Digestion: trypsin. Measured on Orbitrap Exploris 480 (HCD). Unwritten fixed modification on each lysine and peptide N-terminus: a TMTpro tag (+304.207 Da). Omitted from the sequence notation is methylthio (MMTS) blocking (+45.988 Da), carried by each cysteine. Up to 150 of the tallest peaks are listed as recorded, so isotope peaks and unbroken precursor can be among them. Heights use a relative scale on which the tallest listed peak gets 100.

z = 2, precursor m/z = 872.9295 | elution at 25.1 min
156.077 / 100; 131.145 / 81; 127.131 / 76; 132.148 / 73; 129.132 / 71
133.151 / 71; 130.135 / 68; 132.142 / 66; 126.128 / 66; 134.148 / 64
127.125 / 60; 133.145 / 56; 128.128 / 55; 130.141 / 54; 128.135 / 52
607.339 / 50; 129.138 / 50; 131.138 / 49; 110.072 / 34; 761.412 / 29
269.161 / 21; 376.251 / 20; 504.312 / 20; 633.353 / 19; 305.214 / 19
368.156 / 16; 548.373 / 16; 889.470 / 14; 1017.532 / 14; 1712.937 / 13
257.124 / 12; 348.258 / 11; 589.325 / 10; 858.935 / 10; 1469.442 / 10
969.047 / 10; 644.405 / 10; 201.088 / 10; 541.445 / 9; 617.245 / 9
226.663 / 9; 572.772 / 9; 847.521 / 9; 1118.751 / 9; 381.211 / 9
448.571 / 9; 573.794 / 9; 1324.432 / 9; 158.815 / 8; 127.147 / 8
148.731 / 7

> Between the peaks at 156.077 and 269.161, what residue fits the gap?
The interval measures 113.084 and matches leucine or isoleucine (L/I), residue mass 113.084.

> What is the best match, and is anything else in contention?
AQEQQQQMAELH
ID confidence: very high
Other possibilities: none in contention

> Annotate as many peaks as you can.
y(1) = 156.08, y(2) = 269.16, b(1) = 376.25, b(2) = 504.31, b(3) = 633.35, b(4) = 761.41, b(5) = 889.47, b(6) = 1017.53, a(1) = 348.26, int(AE) = 201.09, int(QQ) = 257.12, immonium H = 110.07, intact tag = 305.21, reporter = 126.13, reporter = 127.13, reporter = 127.13, reporter = 128.13, reporter = 128.14, reporter = 129.13, reporter = 129.14, reporter = 130.14, reporter = 130.14, reporter = 131.14, reporter = 131.15, reporter = 132.14, reporter = 132.15, reporter = 133.15, reporter = 133.15, reporter = 134.15

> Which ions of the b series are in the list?
b1, b2, b3, b4, b5 and b6.